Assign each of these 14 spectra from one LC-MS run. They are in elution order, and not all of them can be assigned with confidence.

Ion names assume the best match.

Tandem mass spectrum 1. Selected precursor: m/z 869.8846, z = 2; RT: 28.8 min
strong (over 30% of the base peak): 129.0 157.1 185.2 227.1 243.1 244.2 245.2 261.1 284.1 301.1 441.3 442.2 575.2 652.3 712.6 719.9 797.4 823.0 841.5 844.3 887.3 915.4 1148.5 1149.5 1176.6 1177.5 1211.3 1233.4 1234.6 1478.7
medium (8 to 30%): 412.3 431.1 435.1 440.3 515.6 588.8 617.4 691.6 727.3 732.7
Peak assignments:
y2 +QN: 261.1
b2 +AL: 185.2
b8: 844.3
b9 +A: 915.4
b11^2 +GG: 515.6
b12 +F: 1176.6
b12^2: 588.8
b13 +G: 1233.4
b13^2: 617.4
b16 +STG: 1478.7
y2-H2O: 243.1
a2: 157.1
b12 iso1: 1177.5
b13 iso1: 1234.6
Match: ALDDTDRGAGGFGSTGQN
Match probability: 0.90
Chemical formula: C69H107N23O30
Precursor error: -0.4 ppm
Intensity explained: 40%
Residues the ladder does not order: A1-L2, D3-G8, S14-G16, Q17-N18

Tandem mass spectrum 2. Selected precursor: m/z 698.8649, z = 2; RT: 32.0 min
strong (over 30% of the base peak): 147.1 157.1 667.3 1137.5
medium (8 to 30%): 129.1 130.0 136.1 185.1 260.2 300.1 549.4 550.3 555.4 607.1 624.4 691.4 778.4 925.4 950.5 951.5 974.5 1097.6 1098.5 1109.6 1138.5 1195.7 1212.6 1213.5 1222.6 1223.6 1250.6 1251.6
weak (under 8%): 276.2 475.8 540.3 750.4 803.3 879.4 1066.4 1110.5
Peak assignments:
y1 +K: 147.1
y2 +I: 260.2
y6: 750.4
y7 +E: 879.4
y8 +A: 950.5
y8^2: 475.8
y9 +F: 1097.6
y9^2: 549.4
y10 +D: 1212.6
y10^2: 607.1
b2 +AI: 185.1
b3 +D: 300.1
b7: 803.3
b9 +NG: 974.5
b10 +Y: 1137.5
b11 +I: 1250.6
y1-H2O: 129.1
y9-H2O^2: 540.3
a2: 157.1
a11: 1222.6
imm(Y): 136.1
y8 iso1: 951.5
y9 iso1: 1098.5
b10 iso1: 1138.5
b11 iso1: 1251.6
Match: AIDFAERNGYIK
Match probability: 0.99
Chemical formula: C63H97N17O19
Precursor error: +0.4 ppm
Intensity explained: 62%
Residues the ladder does not order: A1-I2, N8-G9

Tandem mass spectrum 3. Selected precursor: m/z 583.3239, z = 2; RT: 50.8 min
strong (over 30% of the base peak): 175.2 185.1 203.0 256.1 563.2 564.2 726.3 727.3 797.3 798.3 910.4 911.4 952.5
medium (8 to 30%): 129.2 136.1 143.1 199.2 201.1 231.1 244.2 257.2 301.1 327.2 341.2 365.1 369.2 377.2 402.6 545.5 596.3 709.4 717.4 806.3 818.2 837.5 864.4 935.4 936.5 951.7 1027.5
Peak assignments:
y1 +R: 175.2
y5: 563.2
y6 +Y: 726.3
y7 +A: 797.3
y8 +L: 910.4
b2 +AA: 143.1
b3 +I: 256.1
b4 +L: 369.2
y6-NH3: 709.4
a4: 341.2
a9: 864.4
imm(Y): 136.1
y6 iso1: 727.3
y7 iso1: 798.3
y8 iso1: 911.4
Match: AAILAYGTMVR
Match probability: 0.99
Chemical formula: C52H88N14O14S
Precursor error: +0.6 ppm
Intensity explained: 55%
Residues the ladder does not order: G7-V10

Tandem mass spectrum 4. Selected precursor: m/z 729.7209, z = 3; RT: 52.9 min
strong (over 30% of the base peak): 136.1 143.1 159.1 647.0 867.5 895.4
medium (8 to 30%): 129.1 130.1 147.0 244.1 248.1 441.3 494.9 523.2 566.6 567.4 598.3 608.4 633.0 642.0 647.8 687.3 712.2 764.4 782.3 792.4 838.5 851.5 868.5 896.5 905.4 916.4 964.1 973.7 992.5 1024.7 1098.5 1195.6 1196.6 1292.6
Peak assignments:
y1 +K: 147.0
y2 +T: 248.1
y9: 1098.5
y10 +P: 1195.6
y10^2: 598.3
y11 +P: 1292.6
y11^2: 647.0
b8: 782.3
b9 +L: 895.4
b10 +P: 992.5
b16^3: 566.6
y1-H2O: 129.1
y6-H2O: 687.3
y18-H2O^2: 964.1
b8-H2O: 764.4
a9: 867.5
b9 iso1: 896.5
y10 iso1: 1196.6
Match: IEGRPGATLPPMDFSKLETK
Match probability: 0.90
Chemical formula: C97H159N25O30S
Precursor error: +0.2 ppm
Intensity explained: 49%
Organism: Xenopus laevis
Residues the ladder does not order: I1-T8, M12-K16, L17-E18

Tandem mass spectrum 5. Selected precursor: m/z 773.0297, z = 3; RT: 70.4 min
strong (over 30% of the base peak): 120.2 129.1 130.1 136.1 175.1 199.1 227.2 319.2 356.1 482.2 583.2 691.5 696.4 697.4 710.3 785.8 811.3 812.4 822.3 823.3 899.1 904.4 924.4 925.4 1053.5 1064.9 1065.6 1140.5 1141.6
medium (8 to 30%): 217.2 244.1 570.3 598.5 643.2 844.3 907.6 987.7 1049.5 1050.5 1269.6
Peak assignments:
y1 +R: 175.1
y3 +GS: 319.2
y4 +Y: 482.2
y5 +T: 583.2
y6 +L: 696.4
y7 +D: 811.3
y8 +L: 924.4
y9 +E: 1053.5
y10 +S: 1140.5
y11 +E: 1269.6
b7: 822.3
y2-H2O: 244.1
imm(F): 120.2
imm(Y): 136.1
b7 iso1: 823.3
y8 iso1: 925.4
y10 iso1: 1141.6
Match: KPGMFFNPEESELDLTYGSR
Match probability: 0.99
Chemical formula: C103H153N25O34S
Precursor error: -2.6 ppm
Intensity explained: 52%
Organism: Xenopus laevis
Residues the ladder does not order: K1-N7, P8-E9, G18-S19

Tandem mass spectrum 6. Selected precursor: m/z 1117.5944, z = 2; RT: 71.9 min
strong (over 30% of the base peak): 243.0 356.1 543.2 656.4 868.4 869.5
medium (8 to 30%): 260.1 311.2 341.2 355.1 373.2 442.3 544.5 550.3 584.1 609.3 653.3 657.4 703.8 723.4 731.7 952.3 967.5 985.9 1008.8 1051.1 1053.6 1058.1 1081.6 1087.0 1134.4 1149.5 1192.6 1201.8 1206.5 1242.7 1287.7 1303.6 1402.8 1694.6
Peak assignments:
y2 +LK: 260.1
y5 +PAD: 543.2
y6 +I: 656.4
y8 +PD: 868.4
y9 +V: 967.5
y10 +N: 1081.6
b2 +NQ: 243.0
b3 +I: 356.1
y11-NH3: 1192.6
y6 iso1: 657.4
y8 iso1: 869.5
Match: NQIIANNGSIQNVPDIPADLK
Match probability: 0.90
Chemical formula: C96H160N28O33
Precursor error: +1.8 ppm
Intensity explained: 49%
Residues the ladder does not order: N1-Q2, I4-Q11, P14-D15, P17-D19, L20-K21

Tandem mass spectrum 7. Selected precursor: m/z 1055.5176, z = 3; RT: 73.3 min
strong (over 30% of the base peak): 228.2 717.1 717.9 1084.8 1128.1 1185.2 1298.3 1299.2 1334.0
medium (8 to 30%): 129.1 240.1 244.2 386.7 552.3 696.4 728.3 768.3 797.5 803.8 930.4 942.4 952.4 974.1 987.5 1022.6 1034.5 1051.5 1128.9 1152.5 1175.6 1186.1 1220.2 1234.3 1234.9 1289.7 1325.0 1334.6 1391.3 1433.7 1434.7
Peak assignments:
y4: 552.3
y6 +SG: 696.4
y9 +NAA: 952.4
y10 +V: 1051.5
y11 +T: 1152.5
y20^2: 1084.8
y21^2 +S: 1128.1
y23^2 +VI: 1234.3
y25^2 +GA: 1298.3
y26^2 +A: 1334.0
b9: 797.5
b25^2: 1234.9
y1-H2O: 129.1
y10-NH3: 1034.5
y22-H2O^2: 1175.6
b3-H2O: 240.1
Match: GTVQLAGAVISPSDEDSHTFTVNAASGELYK
Match probability: 0.90
Chemical formula: C137H214N36O50
Precursor error: +0.0 ppm
Intensity explained: 45%
Organism: Xenopus laevis
Residues the ladder does not order: G1-L5, G7-A8, P12-F20, N23-A25, S26-G27, E28-K31

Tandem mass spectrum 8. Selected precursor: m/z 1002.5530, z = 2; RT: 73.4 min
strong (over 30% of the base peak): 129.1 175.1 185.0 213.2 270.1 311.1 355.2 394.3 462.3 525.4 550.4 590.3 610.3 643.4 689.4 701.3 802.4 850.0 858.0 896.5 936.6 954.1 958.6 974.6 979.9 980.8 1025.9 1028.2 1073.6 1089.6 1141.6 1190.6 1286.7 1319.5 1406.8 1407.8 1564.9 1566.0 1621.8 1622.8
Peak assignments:
y1 +R: 175.1
y4 +SVT: 462.3
y5 +Q: 590.3
y6 +V: 689.4
y7 +I: 802.4
y10 +SSI: 1089.6
y11 +T: 1190.6
y13 +SE: 1406.8
y15 +GT: 1564.9
y16 +G: 1621.8
y18^2 +GI: 896.5
b2 +LV: 213.2
b3 +G: 270.1
a2: 185.0
y13 iso1: 1407.8
y15 iso1: 1566.0
y16 iso1: 1622.8
Match: LVGIGGTSETSSIIVQSVTR
Match probability: 0.99
Chemical formula: C85H150N24O31
Precursor error: +0.8 ppm
Intensity explained: 51%
Residues the ladder does not order: L1-V2, G6-T7, S8-E9, S11-I13, S17-T19

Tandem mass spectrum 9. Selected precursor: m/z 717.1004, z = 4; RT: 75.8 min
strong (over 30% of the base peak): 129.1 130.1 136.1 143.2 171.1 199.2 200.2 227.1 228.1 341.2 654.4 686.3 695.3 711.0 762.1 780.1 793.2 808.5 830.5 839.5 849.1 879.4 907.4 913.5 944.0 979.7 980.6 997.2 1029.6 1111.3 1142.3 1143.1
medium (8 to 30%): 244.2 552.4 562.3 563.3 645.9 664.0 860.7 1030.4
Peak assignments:
y5: 562.3
y16^2: 944.0
y20^2: 1142.3
b2 +GL: 171.1
b16^2: 839.5
a2: 143.2
b15-H2O^2 or y20^3: 762.1
y17^2 or b10: 979.7
Match: GLVQANPEVAMDCIVHM[+15.9949]TQHITSAQR
Match probability: 0.45
Other possibilities: GLVQANPEVAM[+15.9949]DCIVHMTQHITSAQR, 0.15
The doubt is over which residue is modified.

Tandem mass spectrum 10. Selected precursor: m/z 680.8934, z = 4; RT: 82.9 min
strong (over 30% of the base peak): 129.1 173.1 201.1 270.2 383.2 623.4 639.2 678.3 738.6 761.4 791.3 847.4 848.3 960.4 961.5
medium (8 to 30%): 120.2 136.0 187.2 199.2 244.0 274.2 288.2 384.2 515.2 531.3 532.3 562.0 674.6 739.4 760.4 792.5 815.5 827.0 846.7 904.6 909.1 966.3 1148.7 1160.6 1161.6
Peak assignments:
y2 +VR: 274.2
y5 +AGE: 531.3
y6 +F: 678.3
y7 +L: 791.3
y8 +L: 904.6
y10 +PF: 1148.7
y11^2 +P: 623.4
b2^2 +KK: 129.1
b10^2: 562.0
b12^2 +PG: 639.2
b13^2 +A: 674.6
b14^2 +Q: 738.6
b17^2 +PPF: 909.1
imm(F): 120.2
Match: KKPDILKDLAPGAQPPFLLFAGEVR
Match probability: 0.90
Chemical formula: C128H206N32O33
Precursor error: +0.7 ppm
Intensity explained: 33%
Residues the ladder does not order: P3-A10, P11-G12, P16-F17, A21-E23, V24-R25

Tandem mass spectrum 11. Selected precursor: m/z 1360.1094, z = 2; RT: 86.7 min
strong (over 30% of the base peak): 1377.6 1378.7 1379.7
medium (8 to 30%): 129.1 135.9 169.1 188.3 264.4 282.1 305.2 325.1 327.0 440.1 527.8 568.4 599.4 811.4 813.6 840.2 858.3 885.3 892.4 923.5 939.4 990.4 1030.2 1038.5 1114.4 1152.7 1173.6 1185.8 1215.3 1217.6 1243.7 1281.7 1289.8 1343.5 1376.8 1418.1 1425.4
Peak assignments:
y3 +ASK: 305.2
y8: 939.4
y9 +V: 1038.5
y12 +PEL: 1377.6
b2 +AP: 169.1
b3 +L: 282.1
b5 +AS: 440.1
b11: 1114.4
y1-H2O: 129.1
y12 iso1: 1378.7
Match: APLASGEEEDDEVPELVENFDEASK
Match probability: 0.90
Chemical formula: C115H175N27O49
Precursor error: +0.4 ppm
Intensity explained: 37%
Residues the ladder does not order: A1-P2, A4-S5, G6-D11, E12-V13, P14-L16, E18-E22, A23-K25

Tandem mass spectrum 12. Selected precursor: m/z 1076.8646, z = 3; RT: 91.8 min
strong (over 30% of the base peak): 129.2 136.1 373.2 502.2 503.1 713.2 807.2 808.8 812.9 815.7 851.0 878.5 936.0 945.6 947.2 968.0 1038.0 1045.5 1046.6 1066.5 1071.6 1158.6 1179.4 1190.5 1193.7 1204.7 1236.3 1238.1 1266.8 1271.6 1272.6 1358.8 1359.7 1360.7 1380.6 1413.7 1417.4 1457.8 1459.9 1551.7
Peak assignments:
y3 +PEK: 373.2
y4 +E: 502.2
y9: 1045.5
y10 +I: 1158.6
y11 +L: 1271.6
y12 +S: 1358.8
y13 +V: 1457.8
b18^2: 807.2
b19^2 +S: 851.0
b21^2 +AV: 936.0
y1-H2O: 129.2
y11 iso1: 1272.6
y12 iso1: 1359.7
Match: KAPGFGGFGSSGGSSMSNSAVSLITDTIIEPEK
Match probability: 0.90
Chemical formula: C139H222N36O50S
Precursor error: +2.0 ppm
Intensity explained: 39%
Residues the ladder does not order: K1-N18, T25-I29, P31-K33

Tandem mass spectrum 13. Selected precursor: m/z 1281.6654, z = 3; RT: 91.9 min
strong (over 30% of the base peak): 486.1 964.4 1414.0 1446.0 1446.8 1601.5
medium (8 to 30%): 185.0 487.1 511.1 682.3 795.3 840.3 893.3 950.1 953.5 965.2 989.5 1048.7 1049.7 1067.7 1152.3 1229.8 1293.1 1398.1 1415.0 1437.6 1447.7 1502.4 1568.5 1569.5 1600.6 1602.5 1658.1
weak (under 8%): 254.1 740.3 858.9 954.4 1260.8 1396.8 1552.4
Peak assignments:
y25^2: 1396.8
y26^2 +P: 1446.0
y26^3: 964.4
y27^2 +I: 1502.4
y30^2 +DPV: 1658.1
b9: 840.3
b10 +I: 953.5
b13 +PPI: 1260.8
b29^2: 1569.5
b6-H2O: 511.1
y19^2 or b21^2: 1048.7
b10 iso1: 954.4
Match: ASPSSVDPVIPPIPM[+15.9949]NEPPPGFRDILLREGPEGFAK
Match probability: 0.60

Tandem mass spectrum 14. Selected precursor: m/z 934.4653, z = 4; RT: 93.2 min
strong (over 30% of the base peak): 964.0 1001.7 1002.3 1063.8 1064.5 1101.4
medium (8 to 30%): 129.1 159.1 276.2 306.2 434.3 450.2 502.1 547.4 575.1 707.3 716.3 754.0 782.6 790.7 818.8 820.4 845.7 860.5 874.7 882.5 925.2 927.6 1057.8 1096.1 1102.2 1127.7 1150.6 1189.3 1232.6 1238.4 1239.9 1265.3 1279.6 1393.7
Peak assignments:
y4: 450.2
y6 +KE: 707.3
y7 +I: 820.4
y12: 1393.7
y13^2 +L: 754.0
y14^2 +G: 782.6
y24^3: 882.5
y26^3 +DE: 964.0
y27^3 +L: 1001.7
y28^3 +W: 1063.8
y29^3 +L: 1101.4
b3 +TGF: 306.2
b4 +Q: 434.3
b5 +L: 547.4
b6-NH3: 716.3
y20^2 or b29^3: 1096.1
Match: TGFQLWLDENRPSILSENAGLDESEIIKEGMSR
Match probability: 0.99
Chemical formula: C161H256N44O56S
Precursor error: +1.7 ppm
Intensity explained: 52%
Residues the ladder does not order: T1-F3, D8-E9, N10-A19, D22-I26, K28-E29, G30-R33

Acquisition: Biological source: Xenopus laevis. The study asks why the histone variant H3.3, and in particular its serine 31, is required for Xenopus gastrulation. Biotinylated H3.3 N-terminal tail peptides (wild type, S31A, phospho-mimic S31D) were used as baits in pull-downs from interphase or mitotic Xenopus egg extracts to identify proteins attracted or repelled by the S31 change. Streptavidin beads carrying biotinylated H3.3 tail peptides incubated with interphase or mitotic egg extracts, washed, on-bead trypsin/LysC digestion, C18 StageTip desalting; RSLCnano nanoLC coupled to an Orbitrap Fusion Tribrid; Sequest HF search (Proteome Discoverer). Conditions of this sample: material: egg extract; extract: biotinylated H3.3 N-terminal tail peptide pull-down, streptavidin beads. Digestion enzyme: trypsin. The data were collected using HCD fragmentation. Fragment tolerance: 0.5 m/z.